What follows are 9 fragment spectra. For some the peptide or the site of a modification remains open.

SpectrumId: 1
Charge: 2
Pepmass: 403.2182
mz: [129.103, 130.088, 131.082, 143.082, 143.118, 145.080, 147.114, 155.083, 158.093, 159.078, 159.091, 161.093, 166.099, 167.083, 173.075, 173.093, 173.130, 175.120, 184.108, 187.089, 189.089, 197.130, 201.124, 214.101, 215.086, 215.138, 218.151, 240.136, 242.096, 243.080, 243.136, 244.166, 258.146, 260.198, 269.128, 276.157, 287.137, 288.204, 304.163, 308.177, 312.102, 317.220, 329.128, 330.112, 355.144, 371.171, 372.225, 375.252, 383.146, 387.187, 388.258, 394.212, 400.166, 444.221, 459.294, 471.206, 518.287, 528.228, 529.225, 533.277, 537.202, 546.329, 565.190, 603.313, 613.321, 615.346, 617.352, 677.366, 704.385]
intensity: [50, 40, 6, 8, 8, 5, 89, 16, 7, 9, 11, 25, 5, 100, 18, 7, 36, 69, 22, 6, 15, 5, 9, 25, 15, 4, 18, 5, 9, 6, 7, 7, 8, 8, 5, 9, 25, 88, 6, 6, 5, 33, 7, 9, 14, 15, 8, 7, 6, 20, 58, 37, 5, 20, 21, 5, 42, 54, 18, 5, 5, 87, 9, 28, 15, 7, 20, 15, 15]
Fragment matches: 129.103 = y1-H2O, 130.088 = y1-NH3, 147.114 = y1, 242.096 = b2-H2O, 243.080 = b2-NH3, 260.198 = y2, 287.137 = internal SAAG, 317.220 = y3, 329.128 = b3-H2O, 330.112 = b3-NH3, 388.258 = y4, 394.212 = precursor-H2O^2+, 400.166 = b4-H2O, 459.294 = y5, 471.206 = b5-H2O, 528.228 = b6-H2O, 546.329 = y6, 677.366 = y7
Best hit: QMSAAGIK
Match probability: 99%
Mods: none
Molecular formula: C33H60N10O11S
Calculated monoisotopic mass: 804.4164 Da
Explained intensity: 40%
Neutral mass: 804.422 Da

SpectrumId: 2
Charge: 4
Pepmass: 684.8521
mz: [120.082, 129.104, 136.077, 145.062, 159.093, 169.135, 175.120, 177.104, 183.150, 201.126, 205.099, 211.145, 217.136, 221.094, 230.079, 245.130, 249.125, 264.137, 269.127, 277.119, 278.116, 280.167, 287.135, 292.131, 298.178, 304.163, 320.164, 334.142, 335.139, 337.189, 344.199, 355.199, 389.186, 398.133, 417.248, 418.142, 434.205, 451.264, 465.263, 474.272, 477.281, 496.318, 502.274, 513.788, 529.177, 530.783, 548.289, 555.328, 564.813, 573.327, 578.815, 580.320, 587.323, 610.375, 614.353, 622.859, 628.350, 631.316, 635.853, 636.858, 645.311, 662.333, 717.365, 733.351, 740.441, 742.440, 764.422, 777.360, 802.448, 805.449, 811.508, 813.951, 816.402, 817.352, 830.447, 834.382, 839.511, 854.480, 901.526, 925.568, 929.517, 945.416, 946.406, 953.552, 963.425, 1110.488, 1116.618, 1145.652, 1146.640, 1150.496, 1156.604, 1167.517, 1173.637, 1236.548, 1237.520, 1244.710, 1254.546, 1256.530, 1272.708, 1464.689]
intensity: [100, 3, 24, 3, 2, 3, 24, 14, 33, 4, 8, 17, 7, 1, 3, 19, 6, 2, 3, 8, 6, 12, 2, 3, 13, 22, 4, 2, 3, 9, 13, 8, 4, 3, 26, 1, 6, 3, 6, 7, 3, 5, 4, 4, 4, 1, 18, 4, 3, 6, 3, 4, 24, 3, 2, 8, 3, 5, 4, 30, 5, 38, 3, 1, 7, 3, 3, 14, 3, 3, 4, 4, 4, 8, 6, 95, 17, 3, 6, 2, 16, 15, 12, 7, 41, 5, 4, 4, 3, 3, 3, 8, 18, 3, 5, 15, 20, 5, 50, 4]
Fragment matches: none made
Best hit: no confident match
Neutral mass: 2735.379 Da

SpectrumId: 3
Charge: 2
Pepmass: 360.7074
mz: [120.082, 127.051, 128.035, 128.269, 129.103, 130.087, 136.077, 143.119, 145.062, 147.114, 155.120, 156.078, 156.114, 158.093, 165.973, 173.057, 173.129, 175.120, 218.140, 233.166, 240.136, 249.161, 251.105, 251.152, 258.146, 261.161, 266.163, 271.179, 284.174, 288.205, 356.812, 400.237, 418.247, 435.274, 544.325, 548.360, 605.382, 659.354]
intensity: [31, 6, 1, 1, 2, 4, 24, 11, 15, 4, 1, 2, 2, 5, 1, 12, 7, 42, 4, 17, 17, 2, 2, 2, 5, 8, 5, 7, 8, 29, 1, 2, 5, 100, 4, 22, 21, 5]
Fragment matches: none made
Best hit: unassigned
Neutral mass: 719.400 Da

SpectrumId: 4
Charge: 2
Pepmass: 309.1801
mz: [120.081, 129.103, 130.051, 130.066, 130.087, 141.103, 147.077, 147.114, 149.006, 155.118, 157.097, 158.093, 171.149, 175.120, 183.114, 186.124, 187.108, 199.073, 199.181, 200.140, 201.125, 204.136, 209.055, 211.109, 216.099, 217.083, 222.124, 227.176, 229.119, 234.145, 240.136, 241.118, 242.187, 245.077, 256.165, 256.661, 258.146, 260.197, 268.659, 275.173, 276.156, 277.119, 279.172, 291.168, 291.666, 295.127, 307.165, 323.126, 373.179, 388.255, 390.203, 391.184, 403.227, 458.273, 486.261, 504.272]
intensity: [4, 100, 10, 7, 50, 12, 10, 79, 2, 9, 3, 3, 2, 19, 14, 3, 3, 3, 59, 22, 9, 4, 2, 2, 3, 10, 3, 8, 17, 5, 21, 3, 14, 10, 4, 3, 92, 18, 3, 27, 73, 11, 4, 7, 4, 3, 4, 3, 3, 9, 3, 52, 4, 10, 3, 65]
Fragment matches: none made
Best hit: not identified
Neutral mass: 616.346 Da

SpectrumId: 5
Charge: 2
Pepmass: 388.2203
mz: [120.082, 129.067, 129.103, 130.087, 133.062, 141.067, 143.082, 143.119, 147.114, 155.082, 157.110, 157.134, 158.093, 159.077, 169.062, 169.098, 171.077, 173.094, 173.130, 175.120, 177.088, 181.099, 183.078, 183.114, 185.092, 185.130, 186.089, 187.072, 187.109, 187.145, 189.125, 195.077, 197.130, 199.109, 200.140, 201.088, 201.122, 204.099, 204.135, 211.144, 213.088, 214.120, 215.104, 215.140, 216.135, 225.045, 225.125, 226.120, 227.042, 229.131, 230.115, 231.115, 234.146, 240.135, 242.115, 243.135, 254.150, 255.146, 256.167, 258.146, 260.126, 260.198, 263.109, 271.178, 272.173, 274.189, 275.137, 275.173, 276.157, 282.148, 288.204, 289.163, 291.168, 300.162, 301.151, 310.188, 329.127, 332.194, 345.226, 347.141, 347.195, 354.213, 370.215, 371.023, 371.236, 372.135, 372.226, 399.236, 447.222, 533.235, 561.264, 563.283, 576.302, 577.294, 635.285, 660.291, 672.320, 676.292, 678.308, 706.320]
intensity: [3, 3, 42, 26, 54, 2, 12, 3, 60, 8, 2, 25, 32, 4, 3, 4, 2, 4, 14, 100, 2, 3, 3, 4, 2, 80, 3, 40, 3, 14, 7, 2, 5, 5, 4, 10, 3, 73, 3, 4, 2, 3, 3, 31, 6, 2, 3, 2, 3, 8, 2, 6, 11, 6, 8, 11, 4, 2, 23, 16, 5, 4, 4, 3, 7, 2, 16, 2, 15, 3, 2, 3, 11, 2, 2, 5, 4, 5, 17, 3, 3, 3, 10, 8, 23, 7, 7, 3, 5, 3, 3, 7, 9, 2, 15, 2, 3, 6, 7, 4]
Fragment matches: 129.103 = y1-H2O, 130.087 = y1-NH3, 147.114 = y1, 183.114 = b2-NH3, 200.140 = b2, 254.150 = b3-NH3, 258.146 = y2-H2O, 271.178 = b3, 276.157 = y2, 354.213 = b4-H2O, 372.226 = b4, 576.302 = y5
Best hit: KAATQEK
Match probability: 65%
Competing matches: something unlisted 35%
Neutral mass: 774.426 Da

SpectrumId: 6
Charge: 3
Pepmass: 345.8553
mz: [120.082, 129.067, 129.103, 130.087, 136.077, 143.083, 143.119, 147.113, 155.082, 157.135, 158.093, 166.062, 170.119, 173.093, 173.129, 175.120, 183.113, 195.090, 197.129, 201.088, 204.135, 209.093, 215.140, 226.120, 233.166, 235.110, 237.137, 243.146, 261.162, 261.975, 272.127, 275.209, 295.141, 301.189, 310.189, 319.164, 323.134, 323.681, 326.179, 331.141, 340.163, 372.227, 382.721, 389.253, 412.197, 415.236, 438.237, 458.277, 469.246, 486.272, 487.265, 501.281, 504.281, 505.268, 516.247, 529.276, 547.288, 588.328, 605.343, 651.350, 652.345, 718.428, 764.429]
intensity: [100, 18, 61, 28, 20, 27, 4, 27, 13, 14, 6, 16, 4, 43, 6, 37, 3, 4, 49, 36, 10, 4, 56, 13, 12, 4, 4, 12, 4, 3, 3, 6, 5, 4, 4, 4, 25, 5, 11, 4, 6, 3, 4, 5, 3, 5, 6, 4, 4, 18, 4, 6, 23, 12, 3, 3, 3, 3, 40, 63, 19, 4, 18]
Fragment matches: none made
Best hit: unknown
Neutral mass: 1034.544 Da

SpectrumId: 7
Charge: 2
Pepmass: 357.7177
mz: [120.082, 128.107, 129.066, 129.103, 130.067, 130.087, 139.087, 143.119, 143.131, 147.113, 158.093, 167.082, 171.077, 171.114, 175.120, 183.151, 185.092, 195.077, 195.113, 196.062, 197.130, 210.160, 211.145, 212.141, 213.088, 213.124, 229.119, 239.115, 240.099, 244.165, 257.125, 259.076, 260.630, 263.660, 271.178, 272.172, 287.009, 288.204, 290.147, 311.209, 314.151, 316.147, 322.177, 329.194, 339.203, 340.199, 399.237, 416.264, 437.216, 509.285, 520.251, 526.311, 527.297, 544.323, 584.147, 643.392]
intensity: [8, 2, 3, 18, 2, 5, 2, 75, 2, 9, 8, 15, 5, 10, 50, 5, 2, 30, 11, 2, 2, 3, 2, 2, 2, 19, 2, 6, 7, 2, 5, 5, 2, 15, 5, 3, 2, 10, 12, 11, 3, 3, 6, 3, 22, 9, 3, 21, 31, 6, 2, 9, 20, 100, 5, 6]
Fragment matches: none made
Best hit: none found
Neutral mass: 713.421 Da

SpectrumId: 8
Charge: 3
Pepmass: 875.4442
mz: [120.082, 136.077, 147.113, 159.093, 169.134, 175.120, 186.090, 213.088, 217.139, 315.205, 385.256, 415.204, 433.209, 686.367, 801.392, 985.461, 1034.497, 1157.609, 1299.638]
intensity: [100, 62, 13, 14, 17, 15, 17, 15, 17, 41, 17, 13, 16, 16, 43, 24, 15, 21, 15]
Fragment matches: none made
Best hit: unidentified
Neutral mass: 2623.311 Da

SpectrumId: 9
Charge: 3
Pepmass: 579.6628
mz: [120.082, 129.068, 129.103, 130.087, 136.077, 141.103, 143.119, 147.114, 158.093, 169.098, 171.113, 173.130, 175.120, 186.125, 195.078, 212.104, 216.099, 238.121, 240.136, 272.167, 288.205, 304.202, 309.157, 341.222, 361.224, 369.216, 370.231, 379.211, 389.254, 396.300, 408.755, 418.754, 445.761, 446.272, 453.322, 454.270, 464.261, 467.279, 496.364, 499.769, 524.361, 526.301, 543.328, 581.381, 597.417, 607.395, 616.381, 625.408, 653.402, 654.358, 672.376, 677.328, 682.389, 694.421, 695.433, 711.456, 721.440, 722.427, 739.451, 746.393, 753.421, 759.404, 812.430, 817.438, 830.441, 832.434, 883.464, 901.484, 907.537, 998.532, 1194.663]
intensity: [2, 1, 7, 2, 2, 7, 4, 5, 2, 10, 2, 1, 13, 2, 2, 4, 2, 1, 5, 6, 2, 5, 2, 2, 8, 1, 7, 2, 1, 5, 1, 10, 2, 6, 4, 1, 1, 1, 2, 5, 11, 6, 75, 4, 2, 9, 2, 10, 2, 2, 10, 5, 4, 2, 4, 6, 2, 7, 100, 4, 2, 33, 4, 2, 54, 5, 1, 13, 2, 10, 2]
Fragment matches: none made
Best hit: no reliable match
Neutral mass: 1735.967 Da

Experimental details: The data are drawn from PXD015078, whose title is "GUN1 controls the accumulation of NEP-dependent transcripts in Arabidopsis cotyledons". Organism(s): Arabidopsis thaliana. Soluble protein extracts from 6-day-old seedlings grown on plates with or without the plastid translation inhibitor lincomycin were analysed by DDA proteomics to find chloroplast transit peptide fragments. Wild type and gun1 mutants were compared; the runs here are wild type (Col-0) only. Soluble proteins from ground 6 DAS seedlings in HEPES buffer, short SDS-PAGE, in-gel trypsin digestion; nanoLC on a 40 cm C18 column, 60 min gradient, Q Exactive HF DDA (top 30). Proteins were digested with trypsin.